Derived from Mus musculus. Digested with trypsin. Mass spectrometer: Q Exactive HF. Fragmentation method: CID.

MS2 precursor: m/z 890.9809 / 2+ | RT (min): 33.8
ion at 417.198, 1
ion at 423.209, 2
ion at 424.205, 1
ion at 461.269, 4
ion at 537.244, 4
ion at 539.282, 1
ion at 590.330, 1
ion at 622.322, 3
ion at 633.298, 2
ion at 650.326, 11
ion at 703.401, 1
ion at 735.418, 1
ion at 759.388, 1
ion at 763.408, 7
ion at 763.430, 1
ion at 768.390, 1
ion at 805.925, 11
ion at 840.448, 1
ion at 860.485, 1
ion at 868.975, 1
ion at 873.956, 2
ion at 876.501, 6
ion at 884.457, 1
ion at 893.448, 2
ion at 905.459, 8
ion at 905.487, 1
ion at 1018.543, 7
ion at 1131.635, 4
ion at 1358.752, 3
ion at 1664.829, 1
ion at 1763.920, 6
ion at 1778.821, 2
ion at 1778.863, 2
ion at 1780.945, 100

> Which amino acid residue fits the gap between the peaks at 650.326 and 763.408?
Taking the difference yields 113.082, in agreement with leucine or isoleucine (L/I), residue mass 113.084.

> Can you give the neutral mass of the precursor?
1779.947 Da = 2 × (m/z − 1.00728).

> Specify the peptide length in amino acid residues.
15 residues in total.

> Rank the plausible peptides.
[+57.0215]-LHDNLIISDLENTVK, 85%

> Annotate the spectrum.
461.269 y(4)
703.401 y(6)
905.459 y(8)
1018.543 y(9)
1131.635 y(10)
1358.752 y(12)
805.925 y(14) 2+
537.244 b(4)
650.326 b(5)
763.408 b(6)
876.501 b(7)
768.390 b(13) 2+
633.298 b(5)-NH3
759.388 b(13)-H2O 2+
735.418 a(6)
1780.945 p

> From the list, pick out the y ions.
y4, y6, y8, y9, y10, y12 and y14.